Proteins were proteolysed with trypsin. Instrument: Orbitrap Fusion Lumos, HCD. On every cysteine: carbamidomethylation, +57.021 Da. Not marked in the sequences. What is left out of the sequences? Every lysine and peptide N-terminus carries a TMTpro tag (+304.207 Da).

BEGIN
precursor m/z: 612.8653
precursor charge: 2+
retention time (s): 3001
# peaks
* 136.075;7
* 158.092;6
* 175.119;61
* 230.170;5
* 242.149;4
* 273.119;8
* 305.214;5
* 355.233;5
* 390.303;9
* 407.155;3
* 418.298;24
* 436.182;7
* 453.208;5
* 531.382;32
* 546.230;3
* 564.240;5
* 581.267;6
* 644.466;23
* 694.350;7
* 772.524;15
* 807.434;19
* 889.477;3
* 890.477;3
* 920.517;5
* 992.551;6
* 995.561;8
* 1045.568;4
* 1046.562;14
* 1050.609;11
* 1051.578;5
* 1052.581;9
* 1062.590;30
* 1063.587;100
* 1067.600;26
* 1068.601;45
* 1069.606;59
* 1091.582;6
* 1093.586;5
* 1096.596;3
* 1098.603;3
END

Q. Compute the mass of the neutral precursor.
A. Taking the proton mass 1.00728 off the m/z and then multiplying by 2 gives 1223.716 Da.

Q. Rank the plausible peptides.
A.
- ILIQYDR: 0.99

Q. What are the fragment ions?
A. 175.119 y(1), 453.208 y(3), 581.267 y(4), 694.350 y(5), 807.434 y(6), 418.298 b(1), 531.382 b(2), 644.466 b(3), 772.524 b(4), 1050.609 b(6), 158.092 y(1)-NH3, 273.119 y(2)-NH3, 436.182 y(3)-NH3, 564.240 y(4)-NH3, 390.303 a(1), 242.149 int IQ, 355.233 int LIQ, 407.155 int QYD, 136.075 imm(Y), 305.214 tag ion